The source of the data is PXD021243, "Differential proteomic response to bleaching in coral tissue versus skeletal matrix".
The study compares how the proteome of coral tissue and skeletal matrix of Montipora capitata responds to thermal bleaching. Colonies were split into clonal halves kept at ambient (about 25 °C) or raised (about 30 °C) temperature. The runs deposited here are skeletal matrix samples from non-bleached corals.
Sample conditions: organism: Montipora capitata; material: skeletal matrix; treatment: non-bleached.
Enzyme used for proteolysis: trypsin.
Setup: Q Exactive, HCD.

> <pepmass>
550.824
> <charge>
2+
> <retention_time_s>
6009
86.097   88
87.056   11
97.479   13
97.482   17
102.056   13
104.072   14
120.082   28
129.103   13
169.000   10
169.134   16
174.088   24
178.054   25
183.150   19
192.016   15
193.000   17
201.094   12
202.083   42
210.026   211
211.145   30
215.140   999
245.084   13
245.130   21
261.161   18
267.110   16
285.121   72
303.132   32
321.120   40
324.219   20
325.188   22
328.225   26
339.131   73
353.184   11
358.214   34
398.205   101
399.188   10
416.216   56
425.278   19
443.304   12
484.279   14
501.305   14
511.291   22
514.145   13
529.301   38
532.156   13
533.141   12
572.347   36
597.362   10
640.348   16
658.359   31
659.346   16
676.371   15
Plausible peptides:
* NSTIIFPLPV, 0.35
* NSTILFPLPV, 0.30
* NSTIIFPIPV, 0.30
Mass alone cannot separate the I and L versions.
Fragment matches (best match): {"215.140": "y2", "328.225": "y3", "425.278": "y4", "572.347": "y5", "202.083": "b2", "303.132": "b3", "416.216": "b4", "529.301": "b5", "676.371": "b6", "285.121": "b3-H2O", "398.205": "b4-H2O", "399.188": "b4-NH3", "511.291": "b5-H2O", "658.359": "b6-H2O", "659.346": "b6-NH3", "87.056": "a1", "174.088": "a2", "501.305": "a5", "183.150": "int PL-CO", "211.145": "int PL", "245.130": "int FP", "261.161": "int IF", "358.214": "int IFP", "86.097": "imm(L/I)", "120.082": "imm(F)"}